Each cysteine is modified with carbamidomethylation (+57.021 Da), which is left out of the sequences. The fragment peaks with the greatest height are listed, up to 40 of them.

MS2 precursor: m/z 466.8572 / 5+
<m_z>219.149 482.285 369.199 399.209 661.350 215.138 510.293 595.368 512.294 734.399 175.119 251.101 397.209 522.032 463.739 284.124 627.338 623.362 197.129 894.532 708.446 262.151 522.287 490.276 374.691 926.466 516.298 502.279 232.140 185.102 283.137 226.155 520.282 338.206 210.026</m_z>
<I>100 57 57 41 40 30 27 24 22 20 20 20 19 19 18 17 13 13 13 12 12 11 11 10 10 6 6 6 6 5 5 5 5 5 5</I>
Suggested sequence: FVPKDYLLDAHHWLILHGR
Match confidence: 0.99
Next best: nothing close
Formula: C112H164N30O25 | Theoretical neutral mass: 2329.2484 Da | Mass error: +0.5 ppm | Share of listed intensity explained: 49% | Backbone bonds with an ion: 9 of 18 | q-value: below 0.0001 | From protein: Endonuclease III (nth, Q88NW2) | Measured neutral mass: 2329.250 Da | Order taken from the database: F1-L7, L8-H11
Peak labels: 175.119 -> y(1) | 232.140 -> y(2) | 369.199 -> y(3) | 185.102 -> y(3)²⁺ | 482.285 -> y(4) | 595.368 -> y(5) | 708.446 -> y(6) | 894.532 -> y(7) | 516.298 -> y(8)²⁺ | 734.399 -> y(12)²⁺ | 219.149 -> a(2) | 197.129 -> int. VP | 226.155 -> int. PK

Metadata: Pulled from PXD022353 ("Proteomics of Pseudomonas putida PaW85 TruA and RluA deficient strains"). The sample was obtained from Pseudomonas putida KT2440. Peptides were produced with trypsin as the protease. Mass spectrometer: LTQ Orbitrap XL.